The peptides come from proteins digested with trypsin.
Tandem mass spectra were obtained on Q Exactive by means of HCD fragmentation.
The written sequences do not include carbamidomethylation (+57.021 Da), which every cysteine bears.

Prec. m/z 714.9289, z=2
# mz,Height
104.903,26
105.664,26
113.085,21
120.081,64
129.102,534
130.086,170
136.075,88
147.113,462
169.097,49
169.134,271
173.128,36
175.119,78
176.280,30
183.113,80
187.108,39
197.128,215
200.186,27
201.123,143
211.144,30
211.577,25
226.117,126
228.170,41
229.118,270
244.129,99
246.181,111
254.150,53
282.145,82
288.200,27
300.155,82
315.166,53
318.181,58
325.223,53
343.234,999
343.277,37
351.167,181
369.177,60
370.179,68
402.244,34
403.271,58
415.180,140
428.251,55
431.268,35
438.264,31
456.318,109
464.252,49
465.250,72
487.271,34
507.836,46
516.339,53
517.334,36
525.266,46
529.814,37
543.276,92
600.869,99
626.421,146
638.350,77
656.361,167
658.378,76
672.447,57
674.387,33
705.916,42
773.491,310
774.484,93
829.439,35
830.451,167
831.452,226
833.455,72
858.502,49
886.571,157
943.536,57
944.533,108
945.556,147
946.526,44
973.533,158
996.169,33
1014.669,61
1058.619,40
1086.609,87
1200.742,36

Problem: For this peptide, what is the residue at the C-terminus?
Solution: K, lysine.

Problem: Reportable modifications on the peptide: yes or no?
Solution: No, nothing to report.

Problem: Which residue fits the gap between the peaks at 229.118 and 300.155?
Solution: It works out to 71.037, which fits alanine (A) (residue mass 71.037).

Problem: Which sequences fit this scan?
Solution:
* LDADKIFGLLPVK: almost certain

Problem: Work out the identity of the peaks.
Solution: 343.23: y3, 129.10: y1-18, 147.11: y1, 773.49: y7, 169.13: PV-28 internal, 229.12: b2, 197.13: PV internal, 130.09: y1-17, 656.36: b6, 973.53: b9, 886.57: y8, 626.42: y6, 201.12: a2, 415.18: b4, 246.18: y2, 456.32: y4, 244.13: DK internal, 600.87: y11^2+, 543.28: b5, 1086.61: b10, 282.15: b3-18, 300.16: b3, 638.35: b6-18, 658.38: y12^2+, 120.08: F immonium, 1014.67: y9, 318.18: IFG internal, 428.25: ADKI internal, 325.22: y3-18, 315.17: ADK internal, 525.27: b5-18, 507.84: y9^2+, 705.92: prec-18^2+, 228.17: y2-18, 1058.62: a10, 1200.74: y11, 431.27: IFGL internal, 487.27: b9^2+, 211.14: LP internal

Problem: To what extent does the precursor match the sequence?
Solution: Theory gives m/z 714.9267; the error is then +3.1 ppm.